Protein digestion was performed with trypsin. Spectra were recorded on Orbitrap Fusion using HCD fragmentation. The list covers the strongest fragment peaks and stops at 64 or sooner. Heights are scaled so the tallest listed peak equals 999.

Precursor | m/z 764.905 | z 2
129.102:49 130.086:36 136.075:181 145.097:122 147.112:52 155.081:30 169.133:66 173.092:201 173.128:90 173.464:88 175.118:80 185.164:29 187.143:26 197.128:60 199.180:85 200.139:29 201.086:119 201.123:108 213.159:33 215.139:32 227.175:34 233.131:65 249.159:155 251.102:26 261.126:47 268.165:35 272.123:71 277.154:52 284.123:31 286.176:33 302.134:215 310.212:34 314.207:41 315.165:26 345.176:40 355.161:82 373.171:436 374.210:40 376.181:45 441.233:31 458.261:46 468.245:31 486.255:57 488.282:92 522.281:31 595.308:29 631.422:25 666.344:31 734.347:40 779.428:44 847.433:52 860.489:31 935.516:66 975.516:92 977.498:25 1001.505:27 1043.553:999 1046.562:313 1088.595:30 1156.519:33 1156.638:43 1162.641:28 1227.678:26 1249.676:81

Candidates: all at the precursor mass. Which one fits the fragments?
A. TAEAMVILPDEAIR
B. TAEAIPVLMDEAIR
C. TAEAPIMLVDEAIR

(B)
Series b and y, matched ions: 7 for A, 12 for B and 7 for C.

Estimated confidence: 0.99
Matched peaks:
ion	m/z
a2	145.097
b2-H2O	155.081
internal PV-CO	169.133
b2	173.092
y1	175.118
internal VL-CO	185.164
internal PV	197.128
internal AE	201.086
internal VL	213.159
internal AEA	272.123
b3-H2O	284.123
b3	302.134
internal IPV	310.212
a4	345.176
b4-H2O	355.161
b4	373.171
a5	458.261
b5-H2O	468.245
b5	486.255
y4	488.282
y9^2	522.281
y6	734.347
y7	847.433
y9	1043.553
y10	1156.638
y11	1227.678
Looks chimeric with: IYSGGLGVLAGDYIK (2+, m/z 763.42): y1 147.112, b2 277.154, y5 595.308, y6 666.344, y7 779.428, b9 860.489, y9 935.516, y12 1162.641, y13 1249.676